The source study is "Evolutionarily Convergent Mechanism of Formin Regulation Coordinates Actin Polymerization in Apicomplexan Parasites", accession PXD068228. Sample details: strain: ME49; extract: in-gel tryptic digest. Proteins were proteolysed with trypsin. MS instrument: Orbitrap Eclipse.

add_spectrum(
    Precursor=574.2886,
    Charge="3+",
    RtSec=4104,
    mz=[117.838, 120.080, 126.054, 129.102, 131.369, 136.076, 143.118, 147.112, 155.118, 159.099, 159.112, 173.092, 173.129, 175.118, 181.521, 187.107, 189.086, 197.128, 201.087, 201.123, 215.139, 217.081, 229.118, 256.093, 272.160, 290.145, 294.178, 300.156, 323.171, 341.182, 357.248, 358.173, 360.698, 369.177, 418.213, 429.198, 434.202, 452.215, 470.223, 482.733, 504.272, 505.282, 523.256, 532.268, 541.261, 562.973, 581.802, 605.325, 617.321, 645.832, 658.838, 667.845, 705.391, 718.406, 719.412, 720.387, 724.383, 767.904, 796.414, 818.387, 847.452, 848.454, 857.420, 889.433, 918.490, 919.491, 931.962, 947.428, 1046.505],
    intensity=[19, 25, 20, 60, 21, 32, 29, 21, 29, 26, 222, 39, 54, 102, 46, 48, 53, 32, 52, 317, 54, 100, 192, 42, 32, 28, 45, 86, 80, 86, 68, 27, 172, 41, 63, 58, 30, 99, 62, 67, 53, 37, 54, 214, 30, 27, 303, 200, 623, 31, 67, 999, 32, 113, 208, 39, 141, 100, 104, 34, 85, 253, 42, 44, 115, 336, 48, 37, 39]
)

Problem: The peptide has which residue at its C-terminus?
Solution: Arginine (R)

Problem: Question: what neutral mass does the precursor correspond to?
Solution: Taking the proton mass 1.00728 off the m/z and then multiplying by 3 gives 1719.844 Da.

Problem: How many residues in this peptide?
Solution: The peptide is 16 residues long.

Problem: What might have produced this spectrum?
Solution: EGSITAVVEDFQGGRR [probable]

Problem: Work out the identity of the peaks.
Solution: 120.080 is imm F, 173.092 is int TA, 173.129 is int SI-28, 175.118 is y1, 197.128 is int IT-18, 201.123 is int SI, 215.139 is int IT, 229.118 is int VE, 256.093 is b3-18, 272.160 is int TAV, 360.698 is y6^2, 369.177 is b4-18, 418.213 is y7^2, 470.223 is b5-18, 482.733 is y8^2, 532.268 is y9^2, 541.261 is b6-18, 581.802 is y10^2, 617.321 is y11^2, 658.838 is y12-18^2, 667.845 is y12^2, 720.387 is y6, 724.383 is y13^2, 767.904 is y14^2, 796.414 is y15^2, 818.387 is y7-17, 947.428 is y8-17, 1046.505 is y9-17

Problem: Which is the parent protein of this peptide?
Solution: Rhoptry neck protein RON8 (RON8, S8F1T4), residues 1600 to 1615.

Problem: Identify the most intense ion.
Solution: The ion y12^2 gives the peak at m/z 667.845; it corresponds to the last 12 residues (TAVVEDFQGGRR), charge 2+.